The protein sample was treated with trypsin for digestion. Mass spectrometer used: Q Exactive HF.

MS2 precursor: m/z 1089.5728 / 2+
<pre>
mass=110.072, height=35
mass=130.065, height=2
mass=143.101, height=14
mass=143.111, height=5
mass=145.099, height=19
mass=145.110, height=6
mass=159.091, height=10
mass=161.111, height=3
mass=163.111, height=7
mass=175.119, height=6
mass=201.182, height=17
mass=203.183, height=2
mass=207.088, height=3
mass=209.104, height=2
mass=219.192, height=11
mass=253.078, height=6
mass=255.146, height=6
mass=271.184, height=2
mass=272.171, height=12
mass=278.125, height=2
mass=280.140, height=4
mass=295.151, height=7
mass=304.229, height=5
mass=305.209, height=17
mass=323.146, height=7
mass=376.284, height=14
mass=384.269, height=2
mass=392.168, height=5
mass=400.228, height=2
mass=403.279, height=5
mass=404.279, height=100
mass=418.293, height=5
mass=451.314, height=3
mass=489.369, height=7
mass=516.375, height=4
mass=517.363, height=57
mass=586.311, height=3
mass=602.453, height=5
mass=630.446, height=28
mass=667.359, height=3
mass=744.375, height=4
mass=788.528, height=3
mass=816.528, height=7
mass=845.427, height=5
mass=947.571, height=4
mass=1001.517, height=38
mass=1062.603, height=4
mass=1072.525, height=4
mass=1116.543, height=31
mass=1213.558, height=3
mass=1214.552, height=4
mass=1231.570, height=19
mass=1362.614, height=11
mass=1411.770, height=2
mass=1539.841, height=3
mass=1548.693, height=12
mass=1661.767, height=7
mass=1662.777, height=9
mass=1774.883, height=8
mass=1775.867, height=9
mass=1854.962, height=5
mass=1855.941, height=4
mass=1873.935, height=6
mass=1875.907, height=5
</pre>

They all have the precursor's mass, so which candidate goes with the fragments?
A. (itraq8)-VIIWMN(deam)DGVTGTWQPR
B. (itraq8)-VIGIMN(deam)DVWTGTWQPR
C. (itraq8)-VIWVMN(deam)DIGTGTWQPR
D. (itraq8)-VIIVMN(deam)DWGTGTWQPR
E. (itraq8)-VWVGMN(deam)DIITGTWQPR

Candidate A. b and y ions with a match: 19 for A, 10 for B, 10 for C, 12 for D and 8 for E.

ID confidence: near certain, 99%
Identified fragments: 159.091 imm W; 175.119 y1; 255.146 y2-NH3; 272.171 y2; 376.284 a1; 400.228 y3; 404.279 b1; 489.369 a2; 517.363 b2; 586.311 y4; 602.453 a3; 630.446 b3; 744.375 y6; 816.528 b4; 845.427 y7; 947.571 b5; 1001.517 y9; 1062.603 b6; 1116.543 y10; 1213.558 y11-H2O; 1214.552 y11-NH3; 1231.570 y11; 1362.614 y12; 1548.693 y13; 1661.767 y14; 1662.777 y14 13C; 1774.883 y15